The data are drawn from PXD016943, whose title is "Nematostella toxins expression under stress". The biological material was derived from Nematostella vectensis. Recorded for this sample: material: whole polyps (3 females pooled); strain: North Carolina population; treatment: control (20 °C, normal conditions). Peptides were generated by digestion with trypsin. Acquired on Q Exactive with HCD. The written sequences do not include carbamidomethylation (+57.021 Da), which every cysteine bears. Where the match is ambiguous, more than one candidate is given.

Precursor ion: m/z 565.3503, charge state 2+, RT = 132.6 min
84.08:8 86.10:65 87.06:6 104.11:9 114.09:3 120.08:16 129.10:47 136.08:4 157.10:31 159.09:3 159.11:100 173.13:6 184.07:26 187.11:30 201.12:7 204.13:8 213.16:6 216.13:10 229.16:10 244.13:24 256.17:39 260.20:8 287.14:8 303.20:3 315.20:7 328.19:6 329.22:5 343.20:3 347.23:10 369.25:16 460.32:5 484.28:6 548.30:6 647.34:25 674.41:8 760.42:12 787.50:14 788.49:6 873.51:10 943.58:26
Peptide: SVGVLDVLSKL
Confidence in the match: 99%
PTMs: none; Molecular formula: C51H92N12O16; Theoretical neutral mass: 1128.6754 Da; Precursor mass error: +9.4 ppm; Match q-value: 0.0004; Taxon: Nematostella vectensis; Precursor neutral mass: 1128.686 Da; Peptide ends: one end was not made by the enzyme; Order taken from the database: S1-V2, D6-V7, K10-L11
Peak labels: 84.08 is imm K-NH3; 86.10 is imm L/I; 114.09 is y1-H2O; 129.10 is internal VG-CO; 157.10 is internal VG; 159.11 is a2; 173.13 is internal LS-CO; 187.11 is b2; 201.12 is internal LS; 213.16 is internal VL; 216.13 is a3; 244.13 is b3; 256.17 is internal VGV; 260.20 is y2; 315.20 is a4; 328.19 is internal VLD; 329.22 is y3-H2O; 343.20 is b4; 347.23 is y3; 369.25 is internal VGVL; 460.32 is y4; 674.41 is y6; 787.50 is y7; 943.58 is y9